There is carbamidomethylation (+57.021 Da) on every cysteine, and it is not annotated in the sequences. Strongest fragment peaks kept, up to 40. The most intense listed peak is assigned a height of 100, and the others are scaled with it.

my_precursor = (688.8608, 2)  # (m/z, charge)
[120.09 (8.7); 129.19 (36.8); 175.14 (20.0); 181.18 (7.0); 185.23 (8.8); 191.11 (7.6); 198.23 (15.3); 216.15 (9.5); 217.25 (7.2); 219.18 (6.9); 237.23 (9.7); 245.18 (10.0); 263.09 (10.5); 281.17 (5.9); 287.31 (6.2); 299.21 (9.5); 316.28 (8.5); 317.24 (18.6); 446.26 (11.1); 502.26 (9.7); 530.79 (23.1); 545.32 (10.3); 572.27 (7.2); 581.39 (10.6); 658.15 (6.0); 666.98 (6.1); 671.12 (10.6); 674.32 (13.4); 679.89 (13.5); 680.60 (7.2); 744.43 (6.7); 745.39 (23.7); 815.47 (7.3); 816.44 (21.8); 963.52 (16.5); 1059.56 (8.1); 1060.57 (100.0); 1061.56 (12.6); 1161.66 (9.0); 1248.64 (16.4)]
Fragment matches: 1060.57 is y10, 745.39 is y7, 530.79 is y10++, 816.44 is y8, 175.14 is y1, 317.24 is b3, 963.52 is y9, 1248.64 is y12, 198.23 is b2-H2O, 679.89 is precursor-H2O++, 674.32 is y6, 1061.56 is y10 iso1, 446.26 is y4, 581.39 is y11++, 545.32 is y5, 216.15 is b2, 299.21 is b3-H2O, 1161.66 is y11, 120.09 is immonium F, 815.47 is b8-NH3, 572.27 is y11-H2O++, 680.60 is precursor-NH3++
Best hit: KSTPFAAQ[Deamidated]VAAER
Probability correct: 0.99
PTMs: deamidation on Q8 | Monoisotopic mass: 1375.7096 Da | Precursor mass error: -1.8 ppm | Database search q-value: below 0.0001

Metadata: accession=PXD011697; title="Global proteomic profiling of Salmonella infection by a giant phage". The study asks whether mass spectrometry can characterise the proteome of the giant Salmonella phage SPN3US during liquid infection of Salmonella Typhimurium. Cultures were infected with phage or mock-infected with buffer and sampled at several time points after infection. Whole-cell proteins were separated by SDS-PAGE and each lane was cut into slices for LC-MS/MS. The sample: organism: Salmonella enterica serovar Typhimurium; material: cells; medium: M9CA medium with glucose. Peptides were produced with trypsin as the protease. The spectra were recorded on Orbitrap Fusion Lumos. Fragment m/z values are accurate only to about 0.5.